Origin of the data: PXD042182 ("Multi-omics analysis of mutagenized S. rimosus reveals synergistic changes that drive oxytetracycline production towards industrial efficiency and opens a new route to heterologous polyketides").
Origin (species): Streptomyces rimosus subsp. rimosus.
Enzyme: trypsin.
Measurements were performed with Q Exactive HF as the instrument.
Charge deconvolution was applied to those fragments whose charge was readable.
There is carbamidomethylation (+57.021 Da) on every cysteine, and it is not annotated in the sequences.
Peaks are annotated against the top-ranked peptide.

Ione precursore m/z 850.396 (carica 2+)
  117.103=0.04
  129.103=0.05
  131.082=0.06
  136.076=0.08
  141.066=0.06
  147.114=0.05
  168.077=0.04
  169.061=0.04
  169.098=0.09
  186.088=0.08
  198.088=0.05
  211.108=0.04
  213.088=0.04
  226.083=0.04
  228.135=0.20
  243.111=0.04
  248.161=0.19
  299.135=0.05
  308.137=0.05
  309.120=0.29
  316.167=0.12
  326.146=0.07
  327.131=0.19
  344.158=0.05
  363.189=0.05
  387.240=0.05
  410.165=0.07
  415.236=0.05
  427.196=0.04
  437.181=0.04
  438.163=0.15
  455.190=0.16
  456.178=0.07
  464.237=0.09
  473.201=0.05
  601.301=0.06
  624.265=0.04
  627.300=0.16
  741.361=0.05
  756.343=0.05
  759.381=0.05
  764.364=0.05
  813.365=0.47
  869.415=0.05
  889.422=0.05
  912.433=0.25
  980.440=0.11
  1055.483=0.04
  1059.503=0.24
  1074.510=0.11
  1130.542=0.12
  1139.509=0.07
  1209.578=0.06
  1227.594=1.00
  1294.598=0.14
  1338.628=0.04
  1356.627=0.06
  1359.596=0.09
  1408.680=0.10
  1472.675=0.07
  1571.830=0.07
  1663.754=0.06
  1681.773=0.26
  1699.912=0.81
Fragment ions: {"147.114": "y1 +K", "248.161": "y2 +T", "363.189": "y3 +D", "464.237": "y4 +T", "627.300": "y5 +Y", "756.343": "y6 +E", "813.365": "y7 +G", "912.433": "y8 +V", "1059.503": "y9 +F", "1130.542": "y10 +A", "1227.594": "y11 +P", "1356.627": "y12 +E", "186.088": "b2 +QG", "243.111": "b3 +G", "344.158": "b4 +T", "473.201": "b5 +E", "129.103": "y1-H2O", "1209.578": "y11-H2O", "1338.628": "y12-H2O", "168.077": "b2-H2O", "169.061": "b2-NH3", "226.083": "b3-NH3", "326.146": "b4-H2O", "327.131": "b4-NH3", "455.190": "b5-H2O", "456.178": "b5-NH3", "624.265": "b7-NH3", "869.415": "b9-H2O", "1055.483": "b11-H2O", "169.098": "PA internal", "316.167": "PAF internal", "415.236": "PAFV internal", "601.301": "PAFVGE internal", "136.076": "Y immonium"}
Best hit: QGGTEPAFVGEYTDTK
P(correct): 99%
Modified residues: none | Molecular formula: C74H110N18O28 | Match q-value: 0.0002 | Order not shown by the fragments: Q1-G2